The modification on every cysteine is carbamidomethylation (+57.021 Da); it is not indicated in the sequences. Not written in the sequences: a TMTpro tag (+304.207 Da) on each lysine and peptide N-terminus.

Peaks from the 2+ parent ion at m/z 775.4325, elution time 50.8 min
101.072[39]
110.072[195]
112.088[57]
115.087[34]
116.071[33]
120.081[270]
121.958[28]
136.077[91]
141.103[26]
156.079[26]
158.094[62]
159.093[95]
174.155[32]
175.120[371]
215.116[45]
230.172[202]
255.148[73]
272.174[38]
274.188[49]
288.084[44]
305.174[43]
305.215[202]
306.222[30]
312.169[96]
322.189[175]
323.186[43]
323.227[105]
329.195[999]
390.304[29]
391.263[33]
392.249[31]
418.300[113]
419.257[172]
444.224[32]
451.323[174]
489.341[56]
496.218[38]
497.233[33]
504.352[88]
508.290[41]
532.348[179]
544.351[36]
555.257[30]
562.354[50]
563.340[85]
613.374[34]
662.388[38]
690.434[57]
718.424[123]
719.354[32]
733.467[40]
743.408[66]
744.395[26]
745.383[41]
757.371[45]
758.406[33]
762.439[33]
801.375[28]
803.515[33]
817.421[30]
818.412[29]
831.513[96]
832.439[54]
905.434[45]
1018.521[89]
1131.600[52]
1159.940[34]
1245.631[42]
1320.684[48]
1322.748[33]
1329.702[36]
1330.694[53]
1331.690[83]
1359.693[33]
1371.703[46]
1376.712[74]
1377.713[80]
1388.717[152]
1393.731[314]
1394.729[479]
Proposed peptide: NLWLFQDGPR
How sure: 0.99
Formula: C66[13C]7H109N17[15N]2O18
Theoretical neutral mass: 1548.8374 Da
Error: +8.4 ppm
Explained intensity: 47%
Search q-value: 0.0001
Source protein: Plexin-B1 (Plxnb1, Q8CJH3)
Position in protein: 937-946
Neutral mass: 1548.850 Da
Order not fixed by the main ion series: F5-Q6
Ion assignments:
Imm-Q: 101.07
Imm-R-17: 112.09
Imm-F: 120.08
y1-17: 158.09
Imm-W: 159.09
y1: 175.12
y2-17: 255.15
y2: 272.17
intact tag: 305.22
y3-17: 312.17
y3: 329.20
a1: 391.26
b1: 419.26
y4: 444.22
a2: 504.35
b2: 532.35
y5-17: 555.26
a3: 690.43
b3: 718.42
y6: 719.35
a4: 803.52
b4: 831.51
y7: 832.44
y8: 1018.52
y9: 1131.60

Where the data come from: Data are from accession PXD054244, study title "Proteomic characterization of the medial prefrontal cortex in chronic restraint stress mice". organism=Mus musculus. Sample details: material: medial prefrontal cortex. Proteins were digested with trypsin. For these measurements the instrument was Orbitrap Fusion Lumos.